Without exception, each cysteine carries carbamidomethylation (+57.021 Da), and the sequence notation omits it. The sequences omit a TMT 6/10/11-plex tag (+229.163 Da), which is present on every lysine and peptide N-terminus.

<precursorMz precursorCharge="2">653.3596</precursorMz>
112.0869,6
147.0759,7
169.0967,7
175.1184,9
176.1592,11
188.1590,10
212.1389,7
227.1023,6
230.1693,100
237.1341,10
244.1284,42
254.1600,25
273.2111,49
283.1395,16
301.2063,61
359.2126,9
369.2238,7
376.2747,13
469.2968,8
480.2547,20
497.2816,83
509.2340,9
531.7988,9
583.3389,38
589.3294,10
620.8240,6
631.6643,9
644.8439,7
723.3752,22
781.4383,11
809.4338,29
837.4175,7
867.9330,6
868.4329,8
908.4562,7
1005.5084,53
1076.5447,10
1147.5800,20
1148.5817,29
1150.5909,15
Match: APANPEPRPQ (0.99)
Molecular formula: C54[13C]4H93N16[15N]O17; Monoisotopic mass: 1304.7040 Da; Bond coverage: 7 of 9; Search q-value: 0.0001; Source protein: PC-esterase domain-containing protein 1B (PCED1B, Q96HM7); Position in protein: 423-432; Observed mass: 1304.705 Da; Order not shown by the fragments: P5-E6, P7-R8
Assigned peaks: 112.0869 [imm R-NH3], 147.0759 [y1], 169.0967 [internal-PA], 227.1023 [y2-NH3], 230.1693 [whole tag], 244.1284 [y2], 254.1600 [internal-PR], 273.2111 [a1], 283.1395 [internal-PAN], 301.2063 [b1], 469.2968 [b3], 480.2547 [y4-NH3], 497.2816 [y4], 509.2340 [internal-PANPE], 531.7988 [b8++], 583.3389 [b4], 644.8439 [precursor-NH3++], 723.3752 [y6], 781.4383 [a6], 809.4338 [b6], 837.4175 [y7], 908.4562 [y8], 1005.5084 [y9]

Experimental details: Sample from Homo sapiens. Sample conditions: strain: A549; material: cells; time: 3 days after transfection; medium: DMEM with 10% fetal calf serum; mixed conditions: siControl and siKMT9alpha knock-down, 4 replicates each. Proteolytic enzyme: trypsin. MS/MS on Q Exactive, fragmentation by HCD.